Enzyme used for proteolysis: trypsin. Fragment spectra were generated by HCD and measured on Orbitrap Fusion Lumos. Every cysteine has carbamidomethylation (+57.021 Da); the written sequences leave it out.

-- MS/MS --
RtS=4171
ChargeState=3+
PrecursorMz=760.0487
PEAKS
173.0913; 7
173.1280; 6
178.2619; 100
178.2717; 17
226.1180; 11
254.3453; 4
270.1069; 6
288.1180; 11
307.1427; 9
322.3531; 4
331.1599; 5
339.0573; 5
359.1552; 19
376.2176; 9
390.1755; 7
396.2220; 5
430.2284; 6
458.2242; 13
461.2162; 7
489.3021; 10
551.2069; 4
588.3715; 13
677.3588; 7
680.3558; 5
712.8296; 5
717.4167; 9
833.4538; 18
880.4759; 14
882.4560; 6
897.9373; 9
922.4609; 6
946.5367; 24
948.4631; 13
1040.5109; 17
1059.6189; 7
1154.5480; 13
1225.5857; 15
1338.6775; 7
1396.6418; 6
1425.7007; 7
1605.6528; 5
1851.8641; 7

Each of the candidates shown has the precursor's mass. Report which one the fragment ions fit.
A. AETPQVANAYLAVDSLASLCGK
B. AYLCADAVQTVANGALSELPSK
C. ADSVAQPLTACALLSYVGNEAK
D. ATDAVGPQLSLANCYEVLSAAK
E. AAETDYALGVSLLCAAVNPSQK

The answer is ATDAVGPQLSLANCYEVLSAAK, option D. b and y ions that find a matching peak: 0 for A, 0 for B, 0 for C, 15 for D and 0 for E.

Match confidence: 0.99
Peak assignments: b2 173.0913, b3-H2O 270.1069, b3 288.1180, a4 331.1599, b4 359.1552, y4 376.2176, internal-GPQL 396.2220, a5 430.2284, b5 458.2242, y5 489.3021, y6 588.3715, y7 717.4167, y8 880.4759, y16(2+) 882.4560, b10-H2O 922.4609, y9 1040.5109, y10 1154.5480, y11 1225.5857, y12 1338.6775, y13 1425.7007
Probably co-isolated: FGANAILGVSLAVCK (2+, m/z 760.42): y2 307.1427, b4 390.1755, b5 461.2162, y6 677.3588, y8 833.4538, y9 946.5367, y10 1059.6189